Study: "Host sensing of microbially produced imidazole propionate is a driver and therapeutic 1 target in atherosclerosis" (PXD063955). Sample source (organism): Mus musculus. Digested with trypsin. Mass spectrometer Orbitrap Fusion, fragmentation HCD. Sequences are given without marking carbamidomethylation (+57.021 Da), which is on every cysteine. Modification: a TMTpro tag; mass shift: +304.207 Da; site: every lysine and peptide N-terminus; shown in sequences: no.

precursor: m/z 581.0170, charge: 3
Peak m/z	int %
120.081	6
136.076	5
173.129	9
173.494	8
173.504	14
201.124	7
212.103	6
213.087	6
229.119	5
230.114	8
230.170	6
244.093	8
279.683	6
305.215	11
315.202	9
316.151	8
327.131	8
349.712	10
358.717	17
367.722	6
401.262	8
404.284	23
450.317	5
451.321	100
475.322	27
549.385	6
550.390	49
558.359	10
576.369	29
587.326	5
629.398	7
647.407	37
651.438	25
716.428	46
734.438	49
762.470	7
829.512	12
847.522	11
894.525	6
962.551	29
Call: VATASLDQTVK, firm
Precursor mass error: +0.8 ppm | Matched intensity: 81% | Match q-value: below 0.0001 | Protein's organism: Mus musculus | Order taken from the database: none
Fragment ions: 173.129 -> internal SL-CO, 201.124 -> internal SL, 212.103 -> internal QT-H2O, 229.119 -> internal LD, 230.114 -> internal QT, 244.093 -> internal DQ, 305.215 -> intact tag, 316.151 -> internal SLD, 404.284 -> b1, 451.321 -> y1, 475.322 -> b2, 550.390 -> y2, 558.359 -> b3-H2O, 576.369 -> b3, 629.398 -> b4-H2O, 647.407 -> b4, 651.438 -> y3, 716.428 -> b5-H2O, 734.438 -> b5, 762.470 -> y4-NH3, 829.512 -> b6-H2O, 847.522 -> b6, 894.525 -> y5, 962.551 -> b7